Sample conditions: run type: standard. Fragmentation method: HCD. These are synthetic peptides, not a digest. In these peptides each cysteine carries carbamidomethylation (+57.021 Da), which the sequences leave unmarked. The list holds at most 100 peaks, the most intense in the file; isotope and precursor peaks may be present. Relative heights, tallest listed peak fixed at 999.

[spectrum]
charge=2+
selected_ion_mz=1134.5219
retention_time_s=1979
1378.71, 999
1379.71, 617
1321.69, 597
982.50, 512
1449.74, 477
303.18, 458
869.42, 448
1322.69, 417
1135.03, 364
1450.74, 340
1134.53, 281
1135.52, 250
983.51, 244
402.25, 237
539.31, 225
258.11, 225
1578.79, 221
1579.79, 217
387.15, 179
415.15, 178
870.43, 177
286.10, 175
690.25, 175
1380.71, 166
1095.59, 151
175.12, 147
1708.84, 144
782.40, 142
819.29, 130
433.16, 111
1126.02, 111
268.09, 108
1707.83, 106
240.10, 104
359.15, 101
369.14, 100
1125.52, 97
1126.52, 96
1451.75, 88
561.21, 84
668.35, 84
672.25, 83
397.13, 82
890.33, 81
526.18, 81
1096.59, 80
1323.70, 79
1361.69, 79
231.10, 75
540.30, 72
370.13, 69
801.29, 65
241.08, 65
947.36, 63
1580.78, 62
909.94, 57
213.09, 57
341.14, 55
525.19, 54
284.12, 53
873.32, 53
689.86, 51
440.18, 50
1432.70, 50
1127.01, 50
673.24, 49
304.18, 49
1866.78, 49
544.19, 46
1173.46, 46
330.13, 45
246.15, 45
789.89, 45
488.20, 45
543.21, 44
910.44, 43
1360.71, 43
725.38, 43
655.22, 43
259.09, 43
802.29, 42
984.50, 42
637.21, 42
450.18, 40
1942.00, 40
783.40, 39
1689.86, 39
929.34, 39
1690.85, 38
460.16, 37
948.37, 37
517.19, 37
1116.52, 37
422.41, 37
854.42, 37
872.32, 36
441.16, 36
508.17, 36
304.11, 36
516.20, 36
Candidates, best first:
1) DSTEQEEAGPEILSNEHVGAR | firm
Chemical formula: C92H146N28O39; Calculated mass: 2267.0302 Da; Error: -0.4 ppm; Explained intensity: 92%
Marked peaks:
m/z 1378.71: y13
m/z 1379.71: y13 iso1
m/z 1321.69: y12
m/z 982.50: y9
m/z 1449.74: y14
m/z 303.18: y3
m/z 869.42: y8
m/z 1322.69: y12 iso1
m/z 1135.03: precursor++ iso1
m/z 1450.74: y14 iso1
m/z 1134.53: precursor++
m/z 1135.52: precursor++ iso2
m/z 983.51: y9 iso1
m/z 402.25: y4
m/z 539.31: y5
m/z 258.11: EQ internal
m/z 1578.79: y15
m/z 1579.79: y15 iso1
m/z 387.15: EQE internal
m/z 415.15: b4-H2O
m/z 870.43: y8 iso1
m/z 286.10: b3-H2O
m/z 690.25: b6
m/z 1380.71: y13 iso2
m/z 1095.59: y10
m/z 175.12: y1
m/z 1708.84: y16 iso1
m/z 782.40: y7
m/z 819.29: b7
m/z 433.16: b4
m/z 1126.02: precursor-H2O++ iso1
m/z 1707.83: y16
m/z 240.10: EQ-H2O internal
m/z 359.15: TEQ internal
m/z 369.14: EQE-H2O internal
m/z 1125.52: precursor-H2O++
m/z 1126.52: precursor-H2O++ iso2
m/z 1451.75: y14 iso2
m/z 561.21: b5
m/z 668.35: y6
m/z 672.25: b6-H2O
m/z 890.33: b8
m/z 1096.59: y10 iso1
m/z 1323.70: y12 iso2
m/z 1361.69: y13-NH3
m/z 231.10: TE internal
m/z 540.30: PEILS internal
m/z 801.29: b7-H2O
m/z 241.08: EE-H2O internal
m/z 947.36: b9
m/z 909.94: y17-NH3++
m/z 213.09: TE-H2O internal
m/z 341.14: TEQ-H2O internal
m/z 284.12: GPE internal
m/z 873.32: b8-NH3
m/z 689.86: y13++
m/z 1432.70: y14-NH3
m/z 1127.01: precursor-H2O++ iso3
m/z 673.24: b6-NH3
m/z 304.18: y3 iso1
m/z 1866.78: b17
m/z 544.19: b5-NH3
m/z 1173.46: b11
m/z 330.13: EEA internal
m/z 246.15: y2
m/z 789.89: y15++
m/z 543.21: b5-H2O
m/z 910.44: y17-NH3++ iso1
m/z 1360.71: y13-H2O
m/z 725.38: y14++
m/z 259.09: EE internal
m/z 802.29: b7-H2O iso1
m/z 984.50: y9 iso2
m/z 783.40: y7 iso1
m/z 929.34: b9-H2O
m/z 854.42: y16++
m/z 872.32: b8-H2O
m/z 304.11: b3